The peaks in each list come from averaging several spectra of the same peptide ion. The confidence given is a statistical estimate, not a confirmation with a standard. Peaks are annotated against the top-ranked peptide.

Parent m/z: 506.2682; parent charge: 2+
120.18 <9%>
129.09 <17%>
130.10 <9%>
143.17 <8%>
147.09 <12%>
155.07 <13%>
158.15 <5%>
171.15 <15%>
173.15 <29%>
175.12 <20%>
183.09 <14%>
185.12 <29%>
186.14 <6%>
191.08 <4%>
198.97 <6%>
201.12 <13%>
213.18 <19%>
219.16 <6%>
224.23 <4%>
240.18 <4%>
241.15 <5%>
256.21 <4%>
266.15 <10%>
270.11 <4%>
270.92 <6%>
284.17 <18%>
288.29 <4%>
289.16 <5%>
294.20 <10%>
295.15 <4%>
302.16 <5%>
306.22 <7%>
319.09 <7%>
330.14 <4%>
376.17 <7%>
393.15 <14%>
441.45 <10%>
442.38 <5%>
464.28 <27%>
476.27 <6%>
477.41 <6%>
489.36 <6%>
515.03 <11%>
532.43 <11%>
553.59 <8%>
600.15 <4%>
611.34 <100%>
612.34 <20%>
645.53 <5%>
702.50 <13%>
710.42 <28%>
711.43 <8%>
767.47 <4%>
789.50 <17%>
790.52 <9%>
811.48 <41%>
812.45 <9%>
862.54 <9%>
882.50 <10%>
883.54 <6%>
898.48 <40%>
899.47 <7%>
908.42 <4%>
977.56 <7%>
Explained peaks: 175.12 is y1 +R; 306.22 is y2 +M; 393.15 is y3 +S; 464.28 is y4 +A; 611.34 is y5 +F; 710.42 is y6 +V; 811.48 is y7 +T; 898.48 is y8 +S; 201.12 is b2 +IS; 302.16 is b3 +T; 158.15 is y1-NH3; 289.16 is y2-NH3; 376.17 is y3-NH3; 183.09 is b2-H2O; 284.17 is b3-H2O; 173.15 is a2; 120.18 is imm. F; 612.34 is y5 13C; 711.43 is y6 13C; 812.45 is y7 13C; 899.47 is y8 13C
Best hit: ISTVFASMR, 99%
Mods: none
Formula: C44H74N12O13S
Calculated mass: 1010.5219 Da
Matched intensity: 54%
Cleavages seen: 8 of 8

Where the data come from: The sample originates from Zea mays. Ion dissociation was performed by HCD. Fragment masses are of low resolution, good to about 0.5 m/z.